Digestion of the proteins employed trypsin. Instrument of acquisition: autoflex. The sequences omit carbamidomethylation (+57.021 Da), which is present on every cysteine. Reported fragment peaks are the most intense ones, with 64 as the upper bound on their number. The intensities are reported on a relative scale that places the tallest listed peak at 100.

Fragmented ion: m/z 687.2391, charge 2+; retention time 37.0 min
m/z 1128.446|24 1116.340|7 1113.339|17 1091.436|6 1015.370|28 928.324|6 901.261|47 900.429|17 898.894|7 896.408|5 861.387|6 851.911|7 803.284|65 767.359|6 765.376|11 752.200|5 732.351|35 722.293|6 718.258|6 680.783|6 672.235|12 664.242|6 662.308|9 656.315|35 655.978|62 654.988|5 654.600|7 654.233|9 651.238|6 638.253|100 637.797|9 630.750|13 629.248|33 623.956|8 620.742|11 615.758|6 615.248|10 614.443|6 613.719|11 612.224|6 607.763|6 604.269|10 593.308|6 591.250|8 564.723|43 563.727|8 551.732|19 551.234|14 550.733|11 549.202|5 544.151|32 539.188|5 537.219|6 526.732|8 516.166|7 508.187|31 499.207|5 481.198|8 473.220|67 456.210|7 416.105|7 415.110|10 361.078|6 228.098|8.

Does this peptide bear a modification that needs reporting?
Yes, phosphorylation on S2.

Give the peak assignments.
415.110 is b4-H3PO4, 473.220 is y4, 508.187 is b9-H3PO4++, 537.219 is y9-H2O++, 544.151 is b5-H3PO4, 564.723 is b10-H3PO4++, 604.269 is y5, 613.719 is b10++, 638.253 is prec-H3PO4++, 672.235 is b6-H3PO4, 732.351 is y6, 752.200 is b6-H2O, 803.284 is b7-H3PO4, 861.387 is y7, 901.261 is b7, 1015.370 is b9-H3PO4, 1091.436 is y9, 1113.339 is b9, 1128.446 is b10-H3PO4

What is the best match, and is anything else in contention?
1. DS(ph)DDEKMPDLE	99%